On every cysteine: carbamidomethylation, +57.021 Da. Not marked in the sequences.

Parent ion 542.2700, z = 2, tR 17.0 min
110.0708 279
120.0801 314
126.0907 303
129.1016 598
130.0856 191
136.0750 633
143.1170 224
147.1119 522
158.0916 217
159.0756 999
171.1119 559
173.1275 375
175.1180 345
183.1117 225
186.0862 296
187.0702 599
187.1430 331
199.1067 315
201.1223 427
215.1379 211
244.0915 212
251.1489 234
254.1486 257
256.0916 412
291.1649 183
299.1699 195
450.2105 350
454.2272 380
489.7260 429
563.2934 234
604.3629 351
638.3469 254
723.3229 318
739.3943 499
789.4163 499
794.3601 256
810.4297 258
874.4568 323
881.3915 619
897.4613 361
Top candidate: DASATAIYGSK
Estimated probability: 99%
Not ruled out: none close
Modified residues: none
Monoisotopic mass: 1082.5244 Da
Error: +1.0 ppm
Intensity explained: 40%
Backbone bonds with an ion: 7 of 10
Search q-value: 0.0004
Order not shown by the fragments: D1-A2, A6-I7, G9-S10
Peaks accounted for: y1 147.1119; y3 291.1649; y4 454.2272; y6 638.3469; y7 739.3943; y8 810.4297; y9 897.4613; b2 187.0702; y1-18 129.1016; y1-17 130.0856; b3-18 256.0916; a2 159.0756; imm. Y 136.0750

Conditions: Recorded for this sample: organism: mouse gut microbiome with Escherichia coli spike-in; material: feces peptides spiked with E. coli peptides; treatment: 13C-labeled E. coli peptide spike-in; dose: 50 atom% 13C. Proteins were proteolysed with trypsin. Tandem mass spectra were obtained on Orbitrap Fusion by means of HCD fragmentation.